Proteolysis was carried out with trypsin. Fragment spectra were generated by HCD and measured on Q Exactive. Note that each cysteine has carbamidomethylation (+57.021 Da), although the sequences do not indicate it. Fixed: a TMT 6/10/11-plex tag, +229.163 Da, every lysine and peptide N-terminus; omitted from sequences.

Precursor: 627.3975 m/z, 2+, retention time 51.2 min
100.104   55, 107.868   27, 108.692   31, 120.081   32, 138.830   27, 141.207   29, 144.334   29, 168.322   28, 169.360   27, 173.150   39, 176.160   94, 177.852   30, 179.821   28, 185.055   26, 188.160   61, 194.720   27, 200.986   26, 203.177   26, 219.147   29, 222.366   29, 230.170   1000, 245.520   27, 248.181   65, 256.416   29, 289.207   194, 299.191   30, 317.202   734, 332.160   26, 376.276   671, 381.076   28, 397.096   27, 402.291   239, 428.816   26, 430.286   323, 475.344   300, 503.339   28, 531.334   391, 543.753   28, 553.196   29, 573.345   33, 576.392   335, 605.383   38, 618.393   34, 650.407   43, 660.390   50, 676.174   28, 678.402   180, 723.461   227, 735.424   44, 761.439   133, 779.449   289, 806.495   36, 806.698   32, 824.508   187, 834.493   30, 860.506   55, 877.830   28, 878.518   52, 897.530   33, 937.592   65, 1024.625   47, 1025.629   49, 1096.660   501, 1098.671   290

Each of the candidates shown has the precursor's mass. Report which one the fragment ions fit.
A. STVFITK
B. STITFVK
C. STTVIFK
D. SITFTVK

Choice D, SITFTVK. The counts of b and y ions that match are 4 for A, 8 for B, 4 for C and 12 for D.

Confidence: near certain
What each peak is:
* 120.081 = Imm-F
* 230.170 = intact tag
* 289.207 = a1
* 317.202 = b1
* 376.276 = y1
* 402.291 = a2
* 430.286 = b2
* 475.344 = y2
* 503.339 = a3
* 531.334 = b3
* 576.392 = y3
* 618.393 = p-18^2
* 650.407 = a4
* 660.390 = b4-18
* 678.402 = b4
* 723.461 = y4
* 761.439 = b5-18
* 779.449 = b5
* 806.495 = y5-18
* 824.508 = y5
* 860.506 = b6-18
* 878.518 = b6
* 937.592 = y6